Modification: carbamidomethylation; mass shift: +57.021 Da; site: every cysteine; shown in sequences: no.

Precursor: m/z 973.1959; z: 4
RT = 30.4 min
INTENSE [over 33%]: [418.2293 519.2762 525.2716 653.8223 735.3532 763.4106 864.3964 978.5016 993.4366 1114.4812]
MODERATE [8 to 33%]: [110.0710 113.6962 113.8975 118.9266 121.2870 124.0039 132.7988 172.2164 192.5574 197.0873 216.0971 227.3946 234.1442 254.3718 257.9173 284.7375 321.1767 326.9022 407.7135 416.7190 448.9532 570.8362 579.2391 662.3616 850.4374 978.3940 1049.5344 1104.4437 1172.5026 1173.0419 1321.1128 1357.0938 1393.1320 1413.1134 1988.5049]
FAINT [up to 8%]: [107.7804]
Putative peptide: RVTFSATSQAQELQDPSQHSYYDSGLEESETPSSK (confidence 90%)
Modified residues: none | Theoretical neutral mass: 3888.7562 Da | Precursor error: -0.4 ppm | Backbone bonds with an ion: 15 of 34 | From protein: Isoform 2 of Protocadherin-1 (PCDH1, Q08174-2) | Species: Homo sapiens | Residues whose order the peaks leave open: R1-A6, L13-D15, P16-L26, S29-E30, S34-K35
Peak labels:
* 234.1442 = y2
* 321.1767 = y3
* 418.2293 = y4
* 519.2762 = y5
* 735.3532 = y7
* 864.3964 = y8
* 993.4366 = y9
* 1114.4812 = y20(2+)
* 1357.0938 = y24(2+)
* 662.3616 = b6
* 763.4106 = b7
* 850.4374 = b8
* 978.5016 = b9
* 1049.5344 = b10
* 525.2716 = b10(2+)
* 653.8223 = b12(2+)
* 416.7190 = b8-H2O(2+)
* 1173.0419 = b21-NH3(2+)
* 216.0971 = int(SQ)
* 110.0710 = imm(H)

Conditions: The sample material stems from Homo sapiens. Recorded for this sample: run type: fraction series; material: purified dynactin complex from brain; treatment: BS3 crosslinking; dose: 1.5 mM BS3; time: 2 hours crosslinking at 4 °C; extract: peptide size exclusion crosslink enrichment; fraction: SEC fraction 9. Digestion of the proteins employed trypsin. Instrument: Orbitrap Fusion Lumos.